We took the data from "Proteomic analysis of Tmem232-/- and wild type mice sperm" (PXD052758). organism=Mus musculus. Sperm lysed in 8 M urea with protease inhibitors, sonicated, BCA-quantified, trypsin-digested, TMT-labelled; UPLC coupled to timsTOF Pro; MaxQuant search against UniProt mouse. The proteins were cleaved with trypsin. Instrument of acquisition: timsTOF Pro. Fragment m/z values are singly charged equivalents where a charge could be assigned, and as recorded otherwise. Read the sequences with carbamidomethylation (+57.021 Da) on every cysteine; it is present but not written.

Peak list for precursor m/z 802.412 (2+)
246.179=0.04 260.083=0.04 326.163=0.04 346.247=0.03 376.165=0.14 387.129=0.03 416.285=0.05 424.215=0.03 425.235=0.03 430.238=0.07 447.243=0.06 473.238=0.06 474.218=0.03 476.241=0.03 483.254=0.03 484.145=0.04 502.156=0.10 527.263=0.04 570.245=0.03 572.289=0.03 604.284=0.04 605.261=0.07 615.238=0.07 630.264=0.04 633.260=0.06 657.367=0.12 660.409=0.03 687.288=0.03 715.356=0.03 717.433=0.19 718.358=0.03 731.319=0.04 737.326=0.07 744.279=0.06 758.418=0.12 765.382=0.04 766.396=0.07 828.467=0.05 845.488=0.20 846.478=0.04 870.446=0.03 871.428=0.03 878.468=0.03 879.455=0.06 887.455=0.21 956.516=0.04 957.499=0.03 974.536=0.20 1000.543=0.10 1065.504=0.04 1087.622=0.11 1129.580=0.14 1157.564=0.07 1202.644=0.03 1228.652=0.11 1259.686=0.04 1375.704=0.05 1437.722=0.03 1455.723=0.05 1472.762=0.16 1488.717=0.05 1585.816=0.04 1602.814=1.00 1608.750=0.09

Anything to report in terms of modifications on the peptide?
No modifications to list.

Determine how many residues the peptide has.
Residue count: 14.

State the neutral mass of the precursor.
Taking the proton mass 1.00728 off the m/z and then multiplying by 2 gives 1602.809 Da.

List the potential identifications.
  MPFVELETNLPASR | almost certain

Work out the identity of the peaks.
376.17 is b3; 430.24 is y4; 473.24 is internal PFVE; 604.28 is b5; 657.37 is y6; 758.42 is y7; 870.45 is y8-17; 887.46 is y8; 1000.54 is y9; 1129.58 is y10; 1157.56 is b10-17; 1228.65 is y11; 1375.70 is y12; 1455.72 is y13-17; 1472.76 is y13

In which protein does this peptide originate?
D-dopachrome decarboxylase (Ddt, O35215), residues 1 to 14.

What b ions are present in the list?
b3 and b5.